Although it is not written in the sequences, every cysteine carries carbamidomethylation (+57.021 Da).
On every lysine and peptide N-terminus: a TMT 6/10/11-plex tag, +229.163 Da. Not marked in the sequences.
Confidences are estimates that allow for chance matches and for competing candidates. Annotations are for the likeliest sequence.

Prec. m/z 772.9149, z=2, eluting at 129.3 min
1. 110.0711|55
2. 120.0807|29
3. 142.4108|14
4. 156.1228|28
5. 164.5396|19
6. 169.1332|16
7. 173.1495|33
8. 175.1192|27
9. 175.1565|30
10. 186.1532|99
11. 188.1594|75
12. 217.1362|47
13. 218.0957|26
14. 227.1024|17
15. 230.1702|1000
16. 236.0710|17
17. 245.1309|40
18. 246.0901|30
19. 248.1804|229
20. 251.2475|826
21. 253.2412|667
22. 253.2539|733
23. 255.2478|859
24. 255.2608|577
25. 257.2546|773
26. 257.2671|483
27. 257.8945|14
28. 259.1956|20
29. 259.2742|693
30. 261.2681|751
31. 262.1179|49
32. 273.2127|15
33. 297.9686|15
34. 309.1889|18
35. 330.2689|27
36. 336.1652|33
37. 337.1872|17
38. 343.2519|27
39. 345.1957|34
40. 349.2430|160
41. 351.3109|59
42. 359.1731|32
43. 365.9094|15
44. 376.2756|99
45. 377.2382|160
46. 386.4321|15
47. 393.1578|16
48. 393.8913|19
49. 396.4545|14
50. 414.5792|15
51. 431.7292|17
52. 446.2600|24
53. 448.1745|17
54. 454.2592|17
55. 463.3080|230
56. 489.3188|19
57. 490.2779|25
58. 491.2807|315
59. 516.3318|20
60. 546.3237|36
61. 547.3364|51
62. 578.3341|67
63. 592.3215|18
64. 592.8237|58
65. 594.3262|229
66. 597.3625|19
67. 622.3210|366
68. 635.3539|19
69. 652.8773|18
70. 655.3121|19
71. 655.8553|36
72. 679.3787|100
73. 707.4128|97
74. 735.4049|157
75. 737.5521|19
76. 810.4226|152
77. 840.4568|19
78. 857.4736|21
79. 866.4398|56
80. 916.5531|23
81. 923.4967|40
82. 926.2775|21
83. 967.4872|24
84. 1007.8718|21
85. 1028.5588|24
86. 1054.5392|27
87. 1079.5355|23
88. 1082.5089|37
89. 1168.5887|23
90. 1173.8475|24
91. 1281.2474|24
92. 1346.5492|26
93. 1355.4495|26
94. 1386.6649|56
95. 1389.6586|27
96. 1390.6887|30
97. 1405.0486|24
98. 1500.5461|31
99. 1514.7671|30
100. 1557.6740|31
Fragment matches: 120.0807 [F immonium] | 230.1702 [cleaved tag] | 349.2430 [a1+] | 376.2756 [y1+] | 377.2382 [b1+] | 463.3080 [y2+] | 491.2807 [b2+] | 578.3341 [y3+] | 594.3262 [a3+] | 622.3210 [b3+] | 679.3787 [y4+] | 707.4128 [a4+] | 735.4049 [b4+] | 810.4226 [y5+] | 866.4398 [b5+] | 923.4967 [y6+] | 967.4872 [b6+] | 1054.5392 [y7+] | 1168.5887 [y8+]
Sequences that fit:
- FNMIMTDSK [99%]
Mods: only the fixed ones; Elemental formula: C62[13C]8H115N13[15N]2O19S2; Calculated mass: 1543.8144 Da; Mass error: +0.5 ppm; Matched intensity: 28%; Bond coverage: 8 of 8; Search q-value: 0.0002; Organism: Mytilus galloprovincialis; Stretches of unproven order: none

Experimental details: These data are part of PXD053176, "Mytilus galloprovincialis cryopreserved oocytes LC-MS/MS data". Biological source: Mytilus galloprovincialis. Experimental condition: material: oocytes; multiplexed conditions: seawater control, DMSO 1.5 M, ethylene glycol 1.5 M, each cryoprotectant with flash freezing or monitored slow freezing; fraction: 7. Enzymatic digestion was performed using trypsin. MS instrument: LTQ Orbitrap Elite.